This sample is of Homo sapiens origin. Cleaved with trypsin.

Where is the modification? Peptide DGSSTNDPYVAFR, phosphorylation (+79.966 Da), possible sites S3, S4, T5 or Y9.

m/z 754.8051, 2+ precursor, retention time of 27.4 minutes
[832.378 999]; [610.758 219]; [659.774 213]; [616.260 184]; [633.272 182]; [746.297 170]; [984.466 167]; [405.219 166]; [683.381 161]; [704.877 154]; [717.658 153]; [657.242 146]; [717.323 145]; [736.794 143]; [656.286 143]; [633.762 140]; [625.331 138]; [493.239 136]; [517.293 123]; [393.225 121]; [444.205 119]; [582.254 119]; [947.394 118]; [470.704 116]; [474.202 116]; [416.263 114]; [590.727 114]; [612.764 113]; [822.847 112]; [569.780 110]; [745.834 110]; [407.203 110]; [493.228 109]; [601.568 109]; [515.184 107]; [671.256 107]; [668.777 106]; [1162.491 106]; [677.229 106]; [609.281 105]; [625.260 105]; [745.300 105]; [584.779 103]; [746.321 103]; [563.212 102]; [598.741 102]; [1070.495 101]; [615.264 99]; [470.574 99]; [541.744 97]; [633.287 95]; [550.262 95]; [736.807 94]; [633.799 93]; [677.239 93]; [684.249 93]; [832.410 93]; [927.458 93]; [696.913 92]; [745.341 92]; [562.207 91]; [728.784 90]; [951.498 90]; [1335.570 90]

y7(2+) at 474.202, y6 at 832.378 and y7 at 947.394 can be matched with the modification on Y9, but not with it on T5. A modification at Y9 accounts for y7(2+) at 474.202, y6 at 832.378 and y7 at 947.394, whereas one at S4 does not. Y9 fits y7(2+) at 474.202, y6 at 832.378 and y7 at 947.394; the alternative, S3, fails to. The modification is on Y9: DGSSTNDPY[Phospho]VAFR.

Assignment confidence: 99%
Labelled peaks: 393.225 y3, 474.202 y7(2+), 562.207 b6, 616.260 y10-H2O(2+), 625.260 y10(2+), 659.774 y11-H2O(2+), 668.777 y11(2+), 677.239 b7, 746.297 p-NH3(2+), 832.378 y6, 947.394 y7, 1162.491 y9